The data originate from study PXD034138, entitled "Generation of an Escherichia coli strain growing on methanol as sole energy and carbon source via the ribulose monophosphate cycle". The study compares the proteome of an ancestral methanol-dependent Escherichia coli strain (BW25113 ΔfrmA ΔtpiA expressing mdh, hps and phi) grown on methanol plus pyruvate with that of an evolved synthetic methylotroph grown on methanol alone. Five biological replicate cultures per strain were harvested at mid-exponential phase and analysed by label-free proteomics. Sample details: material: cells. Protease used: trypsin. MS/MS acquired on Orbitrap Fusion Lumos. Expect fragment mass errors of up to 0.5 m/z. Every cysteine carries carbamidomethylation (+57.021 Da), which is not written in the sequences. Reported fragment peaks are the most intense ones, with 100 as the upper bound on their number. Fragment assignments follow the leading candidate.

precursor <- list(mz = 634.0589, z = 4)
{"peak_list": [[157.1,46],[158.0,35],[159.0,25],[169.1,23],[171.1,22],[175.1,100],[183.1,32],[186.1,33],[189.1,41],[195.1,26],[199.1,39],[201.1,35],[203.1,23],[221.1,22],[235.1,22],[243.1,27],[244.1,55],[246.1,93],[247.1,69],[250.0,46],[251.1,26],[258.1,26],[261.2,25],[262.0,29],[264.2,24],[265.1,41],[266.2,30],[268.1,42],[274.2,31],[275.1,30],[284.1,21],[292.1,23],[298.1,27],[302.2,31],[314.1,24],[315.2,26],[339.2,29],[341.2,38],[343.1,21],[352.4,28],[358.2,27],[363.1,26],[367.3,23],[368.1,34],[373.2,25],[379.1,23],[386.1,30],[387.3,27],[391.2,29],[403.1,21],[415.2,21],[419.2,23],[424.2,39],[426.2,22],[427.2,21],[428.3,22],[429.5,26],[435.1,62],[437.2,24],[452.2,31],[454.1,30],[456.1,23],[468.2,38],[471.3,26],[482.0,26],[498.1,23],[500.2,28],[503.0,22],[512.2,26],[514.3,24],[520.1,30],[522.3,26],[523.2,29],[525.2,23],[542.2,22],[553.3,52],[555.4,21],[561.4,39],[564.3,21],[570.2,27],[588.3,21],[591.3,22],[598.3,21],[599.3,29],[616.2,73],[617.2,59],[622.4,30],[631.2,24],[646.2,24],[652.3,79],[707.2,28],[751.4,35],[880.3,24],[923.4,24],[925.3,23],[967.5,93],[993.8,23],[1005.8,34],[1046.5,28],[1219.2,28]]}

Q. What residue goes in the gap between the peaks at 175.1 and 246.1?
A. Here the gap is 71.0, a match for alanine (A) with its residue mass of 71.0.

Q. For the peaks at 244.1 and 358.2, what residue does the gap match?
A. Peak-to-peak difference 114.1; matches asparagine (N), residue mass 114.0.

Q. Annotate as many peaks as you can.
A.
175.1,y(1)+ +R
246.1,y(2)+ +A
588.3,y(5)+ +GER
244.1,b(2)+ +NE
358.2,b(3)+ +N
500.2,b(5)+ +AA
157.1,y(1)-H2O+

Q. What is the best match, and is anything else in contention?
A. NENAAARASNDAELLGYGQGERAR (confidence 0.99)

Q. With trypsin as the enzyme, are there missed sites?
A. Cleavage did not occur after R7 and R22; the total is 2.